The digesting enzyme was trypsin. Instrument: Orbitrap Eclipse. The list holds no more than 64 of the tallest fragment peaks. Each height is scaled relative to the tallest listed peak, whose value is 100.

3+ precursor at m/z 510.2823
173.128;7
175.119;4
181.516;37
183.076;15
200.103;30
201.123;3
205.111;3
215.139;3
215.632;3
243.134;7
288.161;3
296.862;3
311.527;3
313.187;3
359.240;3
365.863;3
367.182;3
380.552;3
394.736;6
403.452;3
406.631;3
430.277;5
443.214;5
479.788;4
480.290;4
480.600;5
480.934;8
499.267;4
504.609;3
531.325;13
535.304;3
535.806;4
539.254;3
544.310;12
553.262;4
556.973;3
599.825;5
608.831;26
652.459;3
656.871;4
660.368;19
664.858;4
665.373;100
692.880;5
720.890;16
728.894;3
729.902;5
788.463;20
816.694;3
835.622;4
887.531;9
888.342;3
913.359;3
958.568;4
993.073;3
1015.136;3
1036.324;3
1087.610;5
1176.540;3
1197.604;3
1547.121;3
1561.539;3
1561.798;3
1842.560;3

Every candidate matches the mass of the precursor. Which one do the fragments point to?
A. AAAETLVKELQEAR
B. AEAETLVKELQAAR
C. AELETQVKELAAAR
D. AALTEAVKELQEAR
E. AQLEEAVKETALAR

(E)

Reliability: very strong, 99%
Peak assignments: y1 (175.119), b2-NH3 (183.076), b2 (200.103), int. LE-CO (215.139), int. LE (243.134), b3 (313.187), y3 (359.240), y7 2+ (394.736), y4 (430.277), int. LEEA (443.214), y9 2+ (479.788), y9 2+ 13C (480.290), precursor-NH3 3+ (504.609), y5 (531.325), y10-H2O 2+ (535.304), y10 2+ (544.310), b5-H2O (553.262), y11-H2O 2+ (599.825), y11 2+ (608.831), y6 (660.368), y12 2+ (665.373), y13-NH3 2+ (720.890), y7 (788.463), y8 (887.531), y9 (958.568), y10 (1087.610)